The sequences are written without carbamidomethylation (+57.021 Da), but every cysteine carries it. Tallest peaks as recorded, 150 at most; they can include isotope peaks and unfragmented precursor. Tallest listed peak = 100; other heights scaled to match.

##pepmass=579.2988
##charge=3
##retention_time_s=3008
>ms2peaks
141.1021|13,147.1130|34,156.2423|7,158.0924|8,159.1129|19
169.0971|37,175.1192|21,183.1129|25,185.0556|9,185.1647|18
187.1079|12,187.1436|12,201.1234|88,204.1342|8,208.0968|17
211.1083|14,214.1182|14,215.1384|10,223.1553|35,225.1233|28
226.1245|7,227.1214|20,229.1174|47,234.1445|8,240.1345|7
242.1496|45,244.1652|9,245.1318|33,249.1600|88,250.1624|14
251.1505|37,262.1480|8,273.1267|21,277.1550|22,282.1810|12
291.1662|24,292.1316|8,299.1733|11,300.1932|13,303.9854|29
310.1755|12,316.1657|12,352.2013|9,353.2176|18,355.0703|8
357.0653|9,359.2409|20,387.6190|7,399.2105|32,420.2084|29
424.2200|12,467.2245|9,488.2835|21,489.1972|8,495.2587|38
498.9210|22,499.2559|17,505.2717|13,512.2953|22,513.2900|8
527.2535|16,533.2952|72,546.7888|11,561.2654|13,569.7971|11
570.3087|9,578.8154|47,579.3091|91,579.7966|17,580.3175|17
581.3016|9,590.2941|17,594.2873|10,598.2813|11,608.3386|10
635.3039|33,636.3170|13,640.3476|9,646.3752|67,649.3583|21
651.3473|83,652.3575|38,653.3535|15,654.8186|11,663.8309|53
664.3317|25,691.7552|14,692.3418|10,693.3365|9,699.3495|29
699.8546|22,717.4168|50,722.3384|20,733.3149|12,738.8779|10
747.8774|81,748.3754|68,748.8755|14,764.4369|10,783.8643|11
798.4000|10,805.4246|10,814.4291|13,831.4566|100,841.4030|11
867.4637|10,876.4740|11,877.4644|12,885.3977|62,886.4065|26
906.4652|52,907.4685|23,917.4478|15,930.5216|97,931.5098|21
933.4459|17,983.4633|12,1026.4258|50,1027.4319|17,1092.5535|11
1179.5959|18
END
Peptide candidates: {"LQPAFSSQDLHIHSR": "99%"}
Formula: C76H118N24O23
Error: -3.2 ppm
Intensity explained: 21%
Bonds covered: 11 of 14
Fragment matches: 747.8774 y13^2, 748.3754 y13^2 13C, 663.8309 y11^2, 242.1496 b2, 399.2105 y3, 699.3495 y12^2, 225.1233 b2-17, 664.3317 y11^2 13C, 699.8546 y12^2 13C, 512.2953 y4, 498.9210 y13^3, 649.3583 y5, 175.1192 y1, 1179.5959 y10, 499.2559 y13^3 13C, 590.2941 y10^2, 748.8755 y13^2 13C2, 316.1657 internal-PAF, 877.4644 y7, 1092.5535 y9, 654.8186 y11-18^2, 738.8779 y13-18^2, 158.0924 y1-17, 262.1480 y2, 226.1245 b2-17 13C
Probable co-eluting peptide: EVVNAIIESGK [z=2] - 147.1130 y1, 204.1342 y2, 229.1174 b2, 291.1662 y3, 420.2084 y4, 533.2952 y5, 646.3752 y6, 717.4168 y7, 831.4566 y8, 930.5216 y9

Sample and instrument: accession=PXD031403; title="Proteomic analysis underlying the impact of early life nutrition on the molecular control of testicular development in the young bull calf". The biological source of the sample is Bos taurus. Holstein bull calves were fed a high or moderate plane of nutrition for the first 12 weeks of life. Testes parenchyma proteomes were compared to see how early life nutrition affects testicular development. Sample conditions: material: testes parenchyma. The proteins had been digested by trypsin. Spectra were recorded on Q Exactive using HCD fragmentation.